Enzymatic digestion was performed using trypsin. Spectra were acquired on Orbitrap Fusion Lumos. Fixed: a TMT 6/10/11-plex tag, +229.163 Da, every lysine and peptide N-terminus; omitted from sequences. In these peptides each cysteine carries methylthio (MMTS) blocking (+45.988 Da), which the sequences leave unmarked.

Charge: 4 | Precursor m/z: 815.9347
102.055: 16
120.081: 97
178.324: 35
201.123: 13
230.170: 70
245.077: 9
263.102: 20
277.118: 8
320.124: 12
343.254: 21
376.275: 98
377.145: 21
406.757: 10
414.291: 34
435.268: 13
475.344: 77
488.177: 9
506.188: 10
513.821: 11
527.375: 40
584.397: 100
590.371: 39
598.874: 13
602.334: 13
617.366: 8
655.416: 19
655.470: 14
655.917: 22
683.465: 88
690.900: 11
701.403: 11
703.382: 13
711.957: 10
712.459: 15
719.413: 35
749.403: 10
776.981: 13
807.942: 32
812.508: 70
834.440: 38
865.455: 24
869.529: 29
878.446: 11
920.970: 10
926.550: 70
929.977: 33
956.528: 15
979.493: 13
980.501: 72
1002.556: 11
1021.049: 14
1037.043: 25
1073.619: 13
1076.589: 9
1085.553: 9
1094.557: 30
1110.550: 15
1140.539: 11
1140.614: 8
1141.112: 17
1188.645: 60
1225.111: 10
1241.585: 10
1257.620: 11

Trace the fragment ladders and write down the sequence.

A neutral mass of 3259.710 Da follows from the precursor at m/z 815.9347 with charge 4+.

y ladder, starting at 19.018 for water plus a proton, read from the C-terminus:
y1 376.275: +357.257 = K(+229.16)
y2 475.344: +99.069 = V
y3 590.371: +115.027 = D
y4 719.413: +129.042 = E
y5 834.440: +115.027 = D
y7 1110.550: +276.110 = a gap (could be E + F, in either order)
y8 1257.620: +147.070 = F
What remains between the final y ion and the whole peptide (MH+)? 2003.10 = a gap that this step does not resolve

b series, read from the N-terminus, beginning at a proton (1.007):
b1 343.254: +342.247 = L/I with the terminal +229.16
b2 414.291: +71.037 = A
b3 527.375: +113.084 = L/I
b4 584.397: +57.022 = G
b5 683.465: +99.068 = V
b6 812.508: +129.043 = E
b7 869.529: +57.021 = G
b8 926.550: +57.021 = G
b9 1073.619: +147.069 = F
b10 1188.645: +115.026 = D

The complement of y 1257.620 lies 815.46 from b 1188.645: a gap that this step does not resolve

Putting the steps together: LALGVEGGFD(815.46 Da)F(276.110 Da)DEDVK. This is not a full sequence. Each L may be isoleucine.

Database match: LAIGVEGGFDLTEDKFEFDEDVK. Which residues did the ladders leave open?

815.46: LTEDK[+229.1629], 815.459 by calculation
276.110: EF, 276.111 by calculation
The peptide's calculated mass is 3259.711 Da.

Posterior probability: 99%
Peak identities: 584.397 b4 | 376.275 y1 | 120.081 immonium F | 683.465 b5 | 475.344 y2 | 980.501 y12^2 | 230.170 intact tag | 812.508 b6 | 926.550 b8 | 1188.645 b10 | 527.375 b3 | 590.371 y3 | 834.440 y5 | 719.413 y4 | 414.291 b2 | 929.977 y11^2 | 807.942 y9^2 | 1094.557 y14^2 | 869.529 b7 | 1037.043 y13^2 | 865.455 y10^2 | 377.145 internal-GGFD | 343.254 b1 | 263.102 internal-FD | 1141.112 b17^2 iso1 | 102.055 immonium E | 1110.550 y7 | 655.470 a5 | 703.382 internal-TEDK | 1073.619 b9 | 602.334 internal-EDK | 320.124 internal-GFD | 1257.620 y8 | 1002.556 b15^2 | 701.403 y4-18 | 749.403 internal-EDKF | 1225.111 y17^2 | 920.970 y11-18^2 | 1085.553 y14-18^2 | 245.077 internal-ED | 1140.614 b17^2 | 277.118 internal-FE